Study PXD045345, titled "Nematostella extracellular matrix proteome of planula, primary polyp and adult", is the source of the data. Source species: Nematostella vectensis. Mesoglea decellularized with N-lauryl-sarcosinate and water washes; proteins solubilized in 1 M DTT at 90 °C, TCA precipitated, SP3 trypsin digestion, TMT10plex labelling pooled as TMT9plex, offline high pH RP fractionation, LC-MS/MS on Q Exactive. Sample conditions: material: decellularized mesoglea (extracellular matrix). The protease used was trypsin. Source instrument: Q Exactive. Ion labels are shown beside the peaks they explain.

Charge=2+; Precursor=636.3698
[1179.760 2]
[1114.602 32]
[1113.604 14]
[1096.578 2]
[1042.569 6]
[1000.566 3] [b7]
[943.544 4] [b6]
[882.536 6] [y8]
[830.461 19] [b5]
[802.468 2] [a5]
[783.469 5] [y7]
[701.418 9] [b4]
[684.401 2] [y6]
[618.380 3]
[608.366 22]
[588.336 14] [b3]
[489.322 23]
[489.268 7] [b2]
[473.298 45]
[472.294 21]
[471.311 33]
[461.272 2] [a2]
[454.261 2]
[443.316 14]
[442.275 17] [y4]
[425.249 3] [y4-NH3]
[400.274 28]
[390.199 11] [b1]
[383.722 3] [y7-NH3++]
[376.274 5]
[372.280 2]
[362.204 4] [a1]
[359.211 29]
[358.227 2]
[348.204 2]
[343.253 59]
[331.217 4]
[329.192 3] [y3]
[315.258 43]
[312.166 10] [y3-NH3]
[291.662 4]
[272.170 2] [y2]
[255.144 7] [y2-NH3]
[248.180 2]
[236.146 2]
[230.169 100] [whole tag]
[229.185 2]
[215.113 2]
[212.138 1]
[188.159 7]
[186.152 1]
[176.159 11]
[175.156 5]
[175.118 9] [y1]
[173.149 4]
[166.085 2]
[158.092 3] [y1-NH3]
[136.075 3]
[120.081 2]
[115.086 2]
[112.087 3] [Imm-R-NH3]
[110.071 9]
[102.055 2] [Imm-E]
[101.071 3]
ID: (tmt)-C(cam)VVIEIGPR (prob. 0.99)
Mods: a TMT 6/10/11-plex tag on the N-terminus and carbamidomethylation on C1
Calculated monoisotopic mass: 1270.7270 Da
Error: -1.6 ppm
Intensity explained: 35%
Bonds covered: 8 of 8